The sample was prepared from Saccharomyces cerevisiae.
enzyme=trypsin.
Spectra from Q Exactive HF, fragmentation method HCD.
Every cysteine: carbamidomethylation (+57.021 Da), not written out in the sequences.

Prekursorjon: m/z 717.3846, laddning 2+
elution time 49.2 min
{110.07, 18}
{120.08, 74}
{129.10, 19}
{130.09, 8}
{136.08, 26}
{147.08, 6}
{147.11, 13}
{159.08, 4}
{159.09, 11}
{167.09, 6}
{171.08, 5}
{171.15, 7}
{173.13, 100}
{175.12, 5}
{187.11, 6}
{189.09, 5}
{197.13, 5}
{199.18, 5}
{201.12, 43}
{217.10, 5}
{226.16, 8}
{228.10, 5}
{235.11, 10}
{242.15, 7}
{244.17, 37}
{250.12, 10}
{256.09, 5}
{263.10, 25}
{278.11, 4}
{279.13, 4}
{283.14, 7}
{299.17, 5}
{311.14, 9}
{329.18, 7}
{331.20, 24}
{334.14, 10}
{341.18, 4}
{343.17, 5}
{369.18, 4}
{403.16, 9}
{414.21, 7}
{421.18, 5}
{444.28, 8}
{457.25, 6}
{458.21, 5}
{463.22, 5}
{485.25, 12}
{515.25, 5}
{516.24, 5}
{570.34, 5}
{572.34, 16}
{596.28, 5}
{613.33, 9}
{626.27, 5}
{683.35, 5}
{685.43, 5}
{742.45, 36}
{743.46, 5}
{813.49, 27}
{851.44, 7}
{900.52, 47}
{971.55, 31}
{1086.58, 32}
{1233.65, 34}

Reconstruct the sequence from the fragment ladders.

The neutral mass is 1432.755 Da for the 2+ precursor at m/z 717.3846.

y series from the C-terminal end, starting value H2O + H+ (19.018):
y1 147.11: +128.09 = K
y2 244.17: +97.06 = P
y3 331.20: +87.03 = S
y4 444.28: +113.08 = L/I
y5 572.34: +128.06 = Q
y6 685.43: +113.09 = L/I
y7 742.45: +57.02 = G
y8 813.49: +71.04 = A
y9 900.52: +87.03 = S
y10 971.55: +71.03 = A
y11 1086.58: +115.03 = D
y12 1233.65: +147.07 = F
The gap from the last y ion to the whole peptide (MH+) is 200.11, which corresponds to a gap that could be L/I + S, or T + V

b ions read from the N-terminal end; the starting point is a proton (1.007):
b2 201.12: +200.11 = a gap that could be L/I + S, or T + V
b4 463.22: +262.10 = a gap that could be D + F, or M + M

Reading, N- to C-terminus: [200.11 Da]FDASAGLQLSPK (unresolved stretches are given as masses). Mass does not tell L from I, so L stands for either.

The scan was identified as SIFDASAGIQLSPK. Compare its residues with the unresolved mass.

Gap 200.11 -> SI (200.116)
The whole peptide comes to 1432.756 Da, against 1432.755 measured.

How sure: 99%
Assignments: 120.08 -> imm F; 129.10 -> y1-H2O; 130.09 -> y1-NH3; 147.11 -> y1; 159.08 -> internal AS; 173.13 -> a2; 201.12 -> b2; 226.16 -> y2-H2O; 235.11 -> internal FD-CO; 242.15 -> internal IQ; 244.17 -> y2; 263.10 -> internal FD; 299.17 -> internal GIQ; 329.18 -> internal QLS; 331.20 -> y3; 334.14 -> internal FDA; 421.18 -> internal FDAS; 444.28 -> y4; 463.22 -> b4; 516.24 -> b5-H2O; 572.34 -> y5; 685.43 -> y6; 742.45 -> y7; 813.49 -> y8; 900.52 -> y9; 971.55 -> y10; 1086.58 -> y11; 1233.65 -> y12